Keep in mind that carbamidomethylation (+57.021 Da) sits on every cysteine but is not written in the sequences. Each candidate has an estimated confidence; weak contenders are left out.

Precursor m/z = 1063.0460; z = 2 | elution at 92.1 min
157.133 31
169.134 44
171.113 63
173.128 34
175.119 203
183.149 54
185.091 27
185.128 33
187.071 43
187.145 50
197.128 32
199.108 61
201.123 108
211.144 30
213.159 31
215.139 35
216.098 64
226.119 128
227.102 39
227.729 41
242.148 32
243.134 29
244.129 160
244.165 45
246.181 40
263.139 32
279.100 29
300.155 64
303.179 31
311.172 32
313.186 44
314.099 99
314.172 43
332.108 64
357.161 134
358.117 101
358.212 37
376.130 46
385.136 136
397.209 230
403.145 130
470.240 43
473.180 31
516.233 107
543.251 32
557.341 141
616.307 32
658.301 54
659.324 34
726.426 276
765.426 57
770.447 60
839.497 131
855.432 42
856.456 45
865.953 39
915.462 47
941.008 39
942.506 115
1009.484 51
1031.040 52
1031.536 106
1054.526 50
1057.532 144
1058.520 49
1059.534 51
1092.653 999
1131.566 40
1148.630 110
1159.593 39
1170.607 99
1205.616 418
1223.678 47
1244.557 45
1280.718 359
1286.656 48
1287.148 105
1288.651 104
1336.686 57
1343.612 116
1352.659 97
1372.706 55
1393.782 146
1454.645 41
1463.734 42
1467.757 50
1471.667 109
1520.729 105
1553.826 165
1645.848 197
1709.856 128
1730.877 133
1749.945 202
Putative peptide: NTCPVCLGMPGVLPVLNQR
Probability: 0.90
Competing matches: none found
Elemental formula: C90H153N27O26S3
Error: +6.2 ppm
Cleavages seen: 12 of 18
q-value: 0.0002
From protein: Aspartyl/glutamyl-tRNA(Asn/Gln) amidotransferase subunit B (gatB, Q1DCA2)
Location: 39-57
Observed mass: 2124.077 Da
Residues whose order the peaks leave open: N1-T2, P10-V12, P14-N17
Ion assignments:
1092.653  y10
1280.718  y12
726.426  y6
175.119  y1
1749.945  y16
1553.826  y14
1393.782  y13
357.161  int CPV
839.497  y7
358.117  b3-H2O
216.098  b2
658.301  int PVCLGM
1054.526  prec-NH3^2
1223.678  y11
376.130  b3
470.240  int PVCL
473.180  b4
303.179  y2

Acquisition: Material from Myxococcus xanthus DK 1622 was analysed. The enzyme used for digestion was trypsin. MS/MS acquired on Q Exactive.